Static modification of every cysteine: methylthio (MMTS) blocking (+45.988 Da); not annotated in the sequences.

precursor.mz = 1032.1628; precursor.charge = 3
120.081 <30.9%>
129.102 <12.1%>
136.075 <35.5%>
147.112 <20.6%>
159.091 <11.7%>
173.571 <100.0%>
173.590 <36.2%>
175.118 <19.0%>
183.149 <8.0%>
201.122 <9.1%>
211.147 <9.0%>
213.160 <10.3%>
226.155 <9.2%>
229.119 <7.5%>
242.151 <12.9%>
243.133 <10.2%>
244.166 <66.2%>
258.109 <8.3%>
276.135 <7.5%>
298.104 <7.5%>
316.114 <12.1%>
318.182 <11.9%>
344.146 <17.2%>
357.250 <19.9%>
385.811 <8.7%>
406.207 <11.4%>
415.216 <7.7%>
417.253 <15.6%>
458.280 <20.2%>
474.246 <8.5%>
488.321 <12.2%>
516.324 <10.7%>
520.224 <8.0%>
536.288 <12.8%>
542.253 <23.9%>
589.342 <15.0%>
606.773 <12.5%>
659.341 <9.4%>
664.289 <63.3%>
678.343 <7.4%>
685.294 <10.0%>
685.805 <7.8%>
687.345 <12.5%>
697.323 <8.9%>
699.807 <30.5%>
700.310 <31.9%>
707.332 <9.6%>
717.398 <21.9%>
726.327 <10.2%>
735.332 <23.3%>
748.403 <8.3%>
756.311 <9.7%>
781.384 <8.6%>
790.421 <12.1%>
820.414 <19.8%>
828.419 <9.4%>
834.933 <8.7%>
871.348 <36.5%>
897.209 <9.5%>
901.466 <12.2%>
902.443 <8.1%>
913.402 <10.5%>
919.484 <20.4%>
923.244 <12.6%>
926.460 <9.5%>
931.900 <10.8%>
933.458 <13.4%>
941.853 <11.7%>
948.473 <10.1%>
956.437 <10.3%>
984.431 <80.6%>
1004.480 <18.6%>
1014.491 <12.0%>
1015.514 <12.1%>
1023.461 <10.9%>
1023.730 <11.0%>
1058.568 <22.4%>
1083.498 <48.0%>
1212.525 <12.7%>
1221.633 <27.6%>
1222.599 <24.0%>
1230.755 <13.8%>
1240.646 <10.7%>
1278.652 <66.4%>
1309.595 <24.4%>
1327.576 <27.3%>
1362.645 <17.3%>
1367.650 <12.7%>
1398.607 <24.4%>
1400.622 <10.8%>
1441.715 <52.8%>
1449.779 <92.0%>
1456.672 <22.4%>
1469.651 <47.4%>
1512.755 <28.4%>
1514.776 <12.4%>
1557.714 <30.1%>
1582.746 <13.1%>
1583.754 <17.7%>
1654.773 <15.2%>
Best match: ADVIHACDIVEDAAIAYGYNNIQMTLPK - high, 99%
Modified residues: only the fixed ones | Monoisotopic mass: 3093.4610 Da | Share of listed intensity explained: 52% | From protein: Phenylalanine--tRNA ligase beta subunit (Farsb, Q9WUA2) | Residues: 356-383 | Taxon: Mus musculus | Precursor neutral mass: 3093.467 Da | Stretches of unproven order: A1-H5, A6-C7, N20-I22, M24-T25
Peaks accounted for: 129.102 [y1-H2O], 136.075 [imm. Y], 147.112 [y1], 183.149 [int(LP-CO)], 201.122 [int(DI-CO)], 211.147 [int(LP)], 213.160 [int(VI)], 226.155 [y2-H2O], 229.119 [int(DI)], 242.151 [int(IQ)], 244.166 [y2], 258.109 [int(DAA)], 298.104 [int(EDA-H2O)], 316.114 [int(EDA)], 344.146 [int(VED)], 357.250 [y3], 536.288 [b5], 542.253 [b10(2+)], 589.342 [y5], 606.773 [b11(2+)], 664.289 [b12(2+)], 699.807 [b13(2+)], 700.310 [b13(2+)+i], 717.398 [y6], 726.327 [b14-H2O(2+)], 735.332 [b14(2+)], 756.311 [b7], 871.348 [b8], 933.458 [y17-NH3(2+)], 956.437 [a9], 984.431 [b9], 1058.568 [y9], 1083.498 [b10], 1221.633 [y10], 1278.652 [y11], 1327.576 [b12], 1398.607 [b13], 1441.715 [y12], 1469.651 [b14], 1512.755 [y13], 1582.746 [b15], 1583.754 [b15+i]

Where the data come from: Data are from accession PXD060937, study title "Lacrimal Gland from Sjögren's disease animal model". The sample is from Mus musculus. The sample: material: lacrimal gland; strain: NOR/LtJ (NOD-derived); health: Sjögren's disease model (dry eye); time: 38 weeks of age; extract: urea lysate, S-Trap tryptic digest. Digestion: trypsin. Which instrument and fragmentation? Orbitrap Fusion ETD and HCD.